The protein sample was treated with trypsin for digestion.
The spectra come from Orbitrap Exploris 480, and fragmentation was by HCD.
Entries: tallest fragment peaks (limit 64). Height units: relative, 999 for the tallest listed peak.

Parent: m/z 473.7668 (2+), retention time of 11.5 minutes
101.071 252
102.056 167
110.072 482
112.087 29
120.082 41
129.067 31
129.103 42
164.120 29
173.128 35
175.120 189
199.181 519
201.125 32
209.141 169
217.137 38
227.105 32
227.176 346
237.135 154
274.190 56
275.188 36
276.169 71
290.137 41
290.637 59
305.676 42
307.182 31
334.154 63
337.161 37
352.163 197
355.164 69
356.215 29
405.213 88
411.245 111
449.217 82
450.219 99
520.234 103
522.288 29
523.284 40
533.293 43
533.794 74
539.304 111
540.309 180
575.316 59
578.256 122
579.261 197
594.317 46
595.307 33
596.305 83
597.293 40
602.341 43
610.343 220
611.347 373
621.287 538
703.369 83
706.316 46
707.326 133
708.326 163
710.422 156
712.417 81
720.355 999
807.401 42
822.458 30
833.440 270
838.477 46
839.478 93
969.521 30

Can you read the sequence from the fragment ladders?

Precursor m/z 473.7668, charge 2+, neutral mass 945.519 Da.

y ladder, read from the C-terminal end, beginning with water plus a proton (19.018):
y1 175.120: +156.102 = R
y2 276.169: +101.049 = T
y3 405.213: +129.044 = E
y4 520.234: +115.021 = D
y5 621.287: +101.053 = T
y6 720.355: +99.068 = V
y7 833.440: +113.085 = L/I
Last y ion to whole peptide (MH+): 113.09 = L/I

Calculated mass 945.513 Da; matched peptide ILVTDETR. These steps cannot tell L from I.

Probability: 99%
Annotation:
imm. E 102.06
imm. R-NH3 112.09
internal VT-CO 173.13
y1 175.12
a2 199.18
internal VT 201.13
b2 227.18
y2 276.17
y3 405.21
y4 520.23
y5 621.29
y6 720.36
y7 833.44
Likely also present: HVDPEQVAQHVR/3 at m/z 472.25, with b2 237.14, y2 274.19, b3 352.16, y3 411.25, b4 449.22, y4 539.30, b5 578.26, y5 610.34, b6 706.32